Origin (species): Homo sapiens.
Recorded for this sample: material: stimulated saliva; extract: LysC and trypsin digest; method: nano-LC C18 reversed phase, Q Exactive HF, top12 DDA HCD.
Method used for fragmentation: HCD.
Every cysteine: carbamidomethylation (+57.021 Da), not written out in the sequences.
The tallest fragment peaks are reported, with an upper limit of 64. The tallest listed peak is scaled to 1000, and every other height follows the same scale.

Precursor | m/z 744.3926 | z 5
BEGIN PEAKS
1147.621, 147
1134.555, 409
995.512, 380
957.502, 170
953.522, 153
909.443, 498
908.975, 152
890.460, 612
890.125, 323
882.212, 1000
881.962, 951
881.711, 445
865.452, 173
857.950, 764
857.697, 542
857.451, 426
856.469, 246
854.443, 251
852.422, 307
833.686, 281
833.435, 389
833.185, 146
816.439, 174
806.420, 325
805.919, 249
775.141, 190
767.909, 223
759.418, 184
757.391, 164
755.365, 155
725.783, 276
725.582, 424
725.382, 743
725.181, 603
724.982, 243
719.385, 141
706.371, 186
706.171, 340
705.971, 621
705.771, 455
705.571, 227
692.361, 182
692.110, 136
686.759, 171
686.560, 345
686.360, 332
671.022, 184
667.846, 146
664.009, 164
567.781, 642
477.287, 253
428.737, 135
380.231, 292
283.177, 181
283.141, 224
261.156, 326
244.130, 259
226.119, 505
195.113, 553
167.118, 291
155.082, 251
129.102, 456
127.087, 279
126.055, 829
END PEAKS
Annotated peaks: y2 +NK = 261.156, y7 = 755.365, y8 +P = 852.422, y9 +G = 909.443, y11 +PQ = 1134.555, y11²⁺ = 567.781, y15²⁺ = 757.391, y16²⁺ +P = 805.919, y17²⁺ +P = 854.443, y20²⁺ +PQG = 995.512, y20³⁺ = 664.009, y27³⁺ = 890.125, y36⁵⁺ = 705.571, y37⁵⁺ +P = 724.982, b2 +PP = 195.113, b10 = 953.522, b12 +PP = 1147.621, b21³⁺ = 671.022, y1-H2O = 129.102, y2-NH3 = 244.130, b15-H2O²⁺ = 706.371, a2 = 167.118, int. PQG = 283.141, int. PGK = 283.177, int. PPGK = 380.231, y36⁵⁺ M+1 = 705.771, y36⁵⁺ M+2 = 705.971, y36⁵⁺ M+3 = 706.171, y37⁵⁺ M+1 = 725.181, y37⁵⁺ M+2 = 725.382, y37⁵⁺ M+3 = 725.582, y16²⁺ M+1 = 806.420, y27³⁺ M+1 = 890.460
First choice: PPPPPGKPQGPPPQGGNKPQGPPPPGKPQGPPPQGDNK
Estimated confidence: high, 90%
Modifications: none
Intensity explained: 52%
Backbone bonds with an ion: 14 of 37
Precursor neutral mass: 3716.927 Da